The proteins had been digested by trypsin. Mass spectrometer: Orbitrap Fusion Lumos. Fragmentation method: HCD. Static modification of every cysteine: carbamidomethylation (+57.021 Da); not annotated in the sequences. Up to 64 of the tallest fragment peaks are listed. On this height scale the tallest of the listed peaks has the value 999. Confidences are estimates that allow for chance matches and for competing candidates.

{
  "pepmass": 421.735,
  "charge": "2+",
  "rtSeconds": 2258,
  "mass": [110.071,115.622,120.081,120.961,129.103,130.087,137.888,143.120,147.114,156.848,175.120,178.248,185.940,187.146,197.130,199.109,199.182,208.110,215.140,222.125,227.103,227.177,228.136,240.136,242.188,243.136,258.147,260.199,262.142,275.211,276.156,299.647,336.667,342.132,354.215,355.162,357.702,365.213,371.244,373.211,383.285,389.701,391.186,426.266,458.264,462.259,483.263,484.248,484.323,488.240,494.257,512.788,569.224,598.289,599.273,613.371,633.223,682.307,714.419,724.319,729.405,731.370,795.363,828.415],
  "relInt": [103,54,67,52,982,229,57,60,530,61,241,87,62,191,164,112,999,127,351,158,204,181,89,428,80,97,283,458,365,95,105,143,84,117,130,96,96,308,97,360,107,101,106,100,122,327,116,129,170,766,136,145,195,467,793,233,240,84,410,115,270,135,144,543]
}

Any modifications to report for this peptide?
No reportable modification.

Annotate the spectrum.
{"y1-H2O": 129.103, "y1-NH3": 130.087, "y1": 147.114, "a2": 199.182, "b2": 227.177, "y2": 262.142, "y5-H2O^2": 299.647, "int. PED": 342.132, "int. QPE": 355.162, "y3": 391.186, "y4": 488.240, "y5-H2O": 598.289, "y5-NH3": 599.273}

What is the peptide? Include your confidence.
LIQPEDK
Confidence: 95%

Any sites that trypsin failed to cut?
None.

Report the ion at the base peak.
m/z 199.182: a2, the first 2 residues (LI), charge 1+, minus CO.